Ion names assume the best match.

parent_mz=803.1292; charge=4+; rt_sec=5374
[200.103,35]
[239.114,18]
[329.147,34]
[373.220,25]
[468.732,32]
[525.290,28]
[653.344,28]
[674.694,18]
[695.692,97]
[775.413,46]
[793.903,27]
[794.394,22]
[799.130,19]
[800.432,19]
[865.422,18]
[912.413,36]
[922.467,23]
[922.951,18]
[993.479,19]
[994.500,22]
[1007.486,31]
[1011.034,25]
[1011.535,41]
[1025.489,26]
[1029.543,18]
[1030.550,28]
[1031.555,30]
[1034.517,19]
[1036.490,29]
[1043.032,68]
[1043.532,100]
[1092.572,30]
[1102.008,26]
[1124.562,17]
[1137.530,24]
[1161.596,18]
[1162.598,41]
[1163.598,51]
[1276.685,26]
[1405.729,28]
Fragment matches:
m/z 239.114: b2
m/z 329.147: QAE internal
m/z 468.732: b9^2
m/z 525.290: y5
m/z 653.344: y6
m/z 865.422: b8
m/z 1007.486: b10
m/z 1036.490: y20^2
m/z 1102.008: y21^2
m/z 1137.530: y22^2
Best hit: HTIGQAEQAAMSAQAFHQGESSAAFQAAHAR
Match probability: 0.90
PTMs: none; Molecular formula: C135H205N45O45S; Monoisotopic mass: 3208.4857 Da; Intensity explained: 21%; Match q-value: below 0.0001; Taxon: Mycobacterium tuberculosis; Precursor neutral mass: 3208.488 Da; Order not shown by the fragments: H1-T2, I3-Q8, S12-F25, A27-R31

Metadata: Material from Mycobacterium tuberculosis H37Rv was analysed. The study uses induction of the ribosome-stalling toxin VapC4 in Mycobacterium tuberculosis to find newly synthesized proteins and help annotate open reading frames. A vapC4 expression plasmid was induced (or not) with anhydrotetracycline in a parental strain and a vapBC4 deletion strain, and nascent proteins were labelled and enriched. Proteins were proteolysed with trypsin. Mass spectrometer: Orbitrap Eclipse.